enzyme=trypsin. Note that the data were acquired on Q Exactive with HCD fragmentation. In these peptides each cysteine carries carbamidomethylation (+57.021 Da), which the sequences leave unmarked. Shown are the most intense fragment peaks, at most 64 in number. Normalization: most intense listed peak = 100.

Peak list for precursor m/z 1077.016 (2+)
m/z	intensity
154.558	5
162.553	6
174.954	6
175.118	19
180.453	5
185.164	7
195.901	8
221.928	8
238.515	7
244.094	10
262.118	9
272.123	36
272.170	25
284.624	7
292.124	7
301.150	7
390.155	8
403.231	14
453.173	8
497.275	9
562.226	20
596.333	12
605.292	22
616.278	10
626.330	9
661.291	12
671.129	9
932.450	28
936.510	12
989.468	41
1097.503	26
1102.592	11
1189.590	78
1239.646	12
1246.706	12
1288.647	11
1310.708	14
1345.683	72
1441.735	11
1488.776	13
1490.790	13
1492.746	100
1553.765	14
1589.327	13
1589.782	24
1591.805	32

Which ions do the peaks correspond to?
* 1492.746 = y(14)
* 1189.590 = y(11)
* 1345.683 = y(13)
* 989.468 = y(9)
* 1591.805 = y(15)
* 932.450 = y(8)
* 605.292 = y(5)
* 562.226 = b(5)
* 175.118 = y(1)
* 403.231 = y(3)
* 661.291 = b(6)
* 1288.647 = y(12)
* 262.118 = b(2)

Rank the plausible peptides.
FNDGQVFGVLSGPMVSDVER
Est. probability: 0.99

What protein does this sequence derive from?
BMC domain protein (HMP0721_1111, E6MGH8, Pseudoramibacter alactolyticus), residues 75 to 94.